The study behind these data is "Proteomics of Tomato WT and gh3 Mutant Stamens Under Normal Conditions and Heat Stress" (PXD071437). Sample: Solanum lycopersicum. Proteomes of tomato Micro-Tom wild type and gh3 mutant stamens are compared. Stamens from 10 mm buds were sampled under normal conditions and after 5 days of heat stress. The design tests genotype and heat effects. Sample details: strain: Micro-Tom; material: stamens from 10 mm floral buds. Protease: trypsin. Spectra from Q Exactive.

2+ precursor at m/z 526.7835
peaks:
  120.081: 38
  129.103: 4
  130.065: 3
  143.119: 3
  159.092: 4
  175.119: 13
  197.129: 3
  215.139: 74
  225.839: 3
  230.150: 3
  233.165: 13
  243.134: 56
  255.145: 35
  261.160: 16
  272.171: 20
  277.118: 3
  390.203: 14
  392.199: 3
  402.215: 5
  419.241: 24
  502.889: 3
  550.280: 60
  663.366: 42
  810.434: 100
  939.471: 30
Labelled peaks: 175.12 (y1) | 272.17 (y2) | 419.24 (y3) | 550.28 (y4) | 663.37 (y5) | 810.43 (y6) | 939.47 (y7) | 243.13 (b2) | 390.20 (b3) | 255.15 (y2-NH3) | 402.22 (y3-NH3) | 215.14 (a2) | 233.17 (int(FL-CO)) | 261.16 (int(FL)) | 277.12 (int(EF)) | 392.20 (int(FLM)) | 120.08 (imm F)
Assignment: LEFLMFPR (near certain, 99%)
Modified residues: none | Theoretical neutral mass: 1051.5525 Da | Precursor error: -0.0 ppm | Intensity explained: 96% | Cleavages seen: 7 of 7 | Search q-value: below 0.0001